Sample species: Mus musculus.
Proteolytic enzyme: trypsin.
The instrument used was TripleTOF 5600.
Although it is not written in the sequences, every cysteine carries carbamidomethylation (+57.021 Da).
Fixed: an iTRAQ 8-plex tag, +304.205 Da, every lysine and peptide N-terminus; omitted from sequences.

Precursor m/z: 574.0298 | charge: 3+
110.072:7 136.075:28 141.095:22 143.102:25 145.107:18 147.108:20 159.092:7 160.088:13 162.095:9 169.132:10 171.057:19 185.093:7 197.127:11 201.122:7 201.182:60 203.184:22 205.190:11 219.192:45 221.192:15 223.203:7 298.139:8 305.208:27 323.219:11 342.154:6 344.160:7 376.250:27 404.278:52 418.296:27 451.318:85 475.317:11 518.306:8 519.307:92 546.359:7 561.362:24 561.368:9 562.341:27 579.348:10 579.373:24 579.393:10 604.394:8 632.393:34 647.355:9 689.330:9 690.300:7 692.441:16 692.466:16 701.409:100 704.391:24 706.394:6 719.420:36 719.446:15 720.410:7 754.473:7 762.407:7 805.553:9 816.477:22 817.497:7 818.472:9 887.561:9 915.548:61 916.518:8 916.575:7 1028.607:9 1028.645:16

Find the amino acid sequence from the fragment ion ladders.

For the precursor at m/z 574.0298 in charge state 3+, the neutral mass is 1719.068 Da.

y series, read from the C-terminus, beginning at water plus a proton (19.018):
y1 451.318: +432.300 = K(+304.21)
y2 579.373: +128.055 = Q
y3 692.466: +113.093 = L/I
y4 805.553: +113.087 = L/I
Subtract the last y ion from the whole peptide (MH+): 914.52 = a gap that this step does not resolve

Take a proton (1.007) as the start and read the b series from the N-terminus:
b1 404.278: +403.271 = V with the terminal +304.21
b2 519.307: +115.029 = D
b3 632.393: +113.086 = L/I
b4 719.420: +87.027 = S
b5 816.477: +97.057 = P
b6 915.548: +99.071 = V
b7 1028.645: +113.097 = L/I
Difference between MH+ less water and the last b ion: 673.42 = a gap that this step does not resolve

The peptide assignment is VDISPVLLQK, for which the calculated mass is 1719.076 Da. The mass differences alone cannot distinguish L from I.

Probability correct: 99%
What each peak is: 169.132 (int. PV-28), 185.093 (int. SP), 197.127 (int. PV), 201.122 (int. IS), 404.278 (b1), 451.318 (y1), 519.307 (b2), 561.368 (y2-18), 562.341 (y2-17), 579.373 (y2), 604.394 (a3), 632.393 (b3), 692.466 (y3), 701.409 (b4-18), 719.420 (b4), 805.553 (y4), 816.477 (b5), 915.548 (b6), 1028.645 (b7)